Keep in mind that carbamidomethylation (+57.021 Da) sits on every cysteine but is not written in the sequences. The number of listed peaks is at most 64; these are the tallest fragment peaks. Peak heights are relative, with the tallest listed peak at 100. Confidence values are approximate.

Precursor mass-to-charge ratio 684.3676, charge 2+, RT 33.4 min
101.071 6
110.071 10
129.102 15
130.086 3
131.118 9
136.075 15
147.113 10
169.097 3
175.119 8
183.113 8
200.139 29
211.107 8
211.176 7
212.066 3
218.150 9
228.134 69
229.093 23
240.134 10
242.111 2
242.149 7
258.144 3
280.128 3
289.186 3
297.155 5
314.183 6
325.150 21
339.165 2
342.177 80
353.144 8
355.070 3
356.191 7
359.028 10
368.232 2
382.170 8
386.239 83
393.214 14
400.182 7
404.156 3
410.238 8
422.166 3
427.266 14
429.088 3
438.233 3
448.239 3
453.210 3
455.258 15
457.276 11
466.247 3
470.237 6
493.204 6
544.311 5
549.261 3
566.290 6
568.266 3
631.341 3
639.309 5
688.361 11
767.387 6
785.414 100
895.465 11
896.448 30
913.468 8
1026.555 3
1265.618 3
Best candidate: INNIQPGSSAPAAK
Certainty: 0.99
Mods: none
Chemical formula: C58H98N18O20
Calculated monoisotopic mass: 1366.7205 Da
Mass error: +0.1 ppm
Explained intensity: 81%
Bonds covered: 12 of 13
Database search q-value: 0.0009
Precursor neutral mass: 1366.721 Da
Annotation: y1 = 147.113, y2 = 218.150, y3 = 289.186, y4 = 386.239, y5 = 457.276, y6 = 544.311, y7 = 631.341, y8 = 688.361, y9 = 785.414, y9++ = 393.214, y10 = 913.468, y11 = 1026.555, b2 = 228.134, b3 = 342.177, b4 = 455.258, y1-H2O = 129.102, y1-NH3 = 130.086, y4-H2O = 368.232, y10-H2O = 895.465, y10-NH3 = 896.448, y10-H2O++ = 448.239, b2-NH3 = 211.107, b3-NH3 = 325.150, b4-NH3 = 438.233, b5-NH3 = 566.290, a2 = 200.139, a3 = 314.183, a4 = 427.266, internal AP = 169.097, internal NN = 229.093, internal APA = 240.134, internal PGS = 242.111, internal IQ = 242.149, internal NIQ = 356.191, internal PGSSA = 400.182, internal NNIQ = 470.237, immonium Q = 101.071

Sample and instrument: Experimental condition: organism: human gut metagenome; material: feces. Protease for the digest: trypsin. The data come from Q Exactive HF.